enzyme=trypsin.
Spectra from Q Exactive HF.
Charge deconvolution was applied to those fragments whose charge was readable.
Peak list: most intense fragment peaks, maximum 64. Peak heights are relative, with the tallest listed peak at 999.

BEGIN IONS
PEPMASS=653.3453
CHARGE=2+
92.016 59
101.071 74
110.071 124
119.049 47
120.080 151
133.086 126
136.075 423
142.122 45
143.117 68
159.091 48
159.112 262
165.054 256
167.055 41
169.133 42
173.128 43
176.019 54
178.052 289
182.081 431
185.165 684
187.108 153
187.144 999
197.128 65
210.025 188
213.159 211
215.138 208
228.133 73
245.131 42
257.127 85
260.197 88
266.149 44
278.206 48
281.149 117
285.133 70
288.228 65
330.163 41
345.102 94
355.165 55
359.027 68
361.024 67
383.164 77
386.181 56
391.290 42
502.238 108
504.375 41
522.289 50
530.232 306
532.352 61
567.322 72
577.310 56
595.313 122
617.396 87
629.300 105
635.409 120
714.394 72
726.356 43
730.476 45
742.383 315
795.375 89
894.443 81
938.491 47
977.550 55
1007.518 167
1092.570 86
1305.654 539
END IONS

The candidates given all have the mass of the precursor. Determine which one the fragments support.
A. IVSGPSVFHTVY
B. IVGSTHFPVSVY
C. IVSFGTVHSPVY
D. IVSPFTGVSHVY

IVGSTHFPVSVY, choice B. The number of matched b and y ions is 3 for A, 6 for B, 3 for C and 3 for D.

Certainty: almost certain, 99%
Fragment assignments:
185.165	a2
182.081	y1
136.075	imm. Y
742.383	b7
213.159	b2
1007.518	b10-18
120.080	imm. F
110.071	imm. H
595.313	b6
281.149	y2
383.164	GSTH internal
714.394	a7
567.322	a6
386.181	THF internal
577.310	b6-18
938.491	b9